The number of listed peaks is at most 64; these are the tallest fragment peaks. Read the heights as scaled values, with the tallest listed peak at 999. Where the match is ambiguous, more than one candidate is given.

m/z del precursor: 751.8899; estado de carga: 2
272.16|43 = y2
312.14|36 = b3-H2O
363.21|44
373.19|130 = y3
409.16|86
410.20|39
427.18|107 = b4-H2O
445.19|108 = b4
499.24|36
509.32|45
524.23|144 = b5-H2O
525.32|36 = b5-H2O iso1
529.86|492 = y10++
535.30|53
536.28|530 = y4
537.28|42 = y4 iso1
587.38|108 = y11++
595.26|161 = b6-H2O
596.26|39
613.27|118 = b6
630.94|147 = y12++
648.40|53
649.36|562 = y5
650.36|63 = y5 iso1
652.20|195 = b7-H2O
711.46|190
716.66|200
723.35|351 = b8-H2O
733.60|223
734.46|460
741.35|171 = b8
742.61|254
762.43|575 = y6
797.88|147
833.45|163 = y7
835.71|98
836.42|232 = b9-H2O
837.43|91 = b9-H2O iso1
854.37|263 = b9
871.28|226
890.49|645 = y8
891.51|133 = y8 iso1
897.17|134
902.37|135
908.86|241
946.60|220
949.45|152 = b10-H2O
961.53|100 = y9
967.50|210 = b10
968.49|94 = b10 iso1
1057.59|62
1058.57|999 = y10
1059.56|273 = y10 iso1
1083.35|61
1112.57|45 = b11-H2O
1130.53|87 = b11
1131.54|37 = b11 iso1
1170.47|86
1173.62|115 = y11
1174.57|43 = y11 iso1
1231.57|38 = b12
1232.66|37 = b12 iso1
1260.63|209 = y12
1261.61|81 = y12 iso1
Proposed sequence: ELSDPAGAIIYTSR[Label:13C(6)15N(4)]
Estimated probability: 99%
PTMs: a heavy SILAC label on R14
Precursor mass error: +0.0 ppm
Intensity explained: 72%
Backbone bonds with an ion: 11 of 13
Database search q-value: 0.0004
Observed mass: 1501.765 Da

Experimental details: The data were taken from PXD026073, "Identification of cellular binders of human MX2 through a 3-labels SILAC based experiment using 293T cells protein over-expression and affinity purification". The sample was obtained from Homo sapiens. Recorded for this sample: strain: 293T; material: cell lysate; extract: streptavidin affinity purification. Digestion of the proteins employed trypsin. The spectra were recorded on LTQ Orbitrap Velos. Fragment tolerance: 0.5 m/z.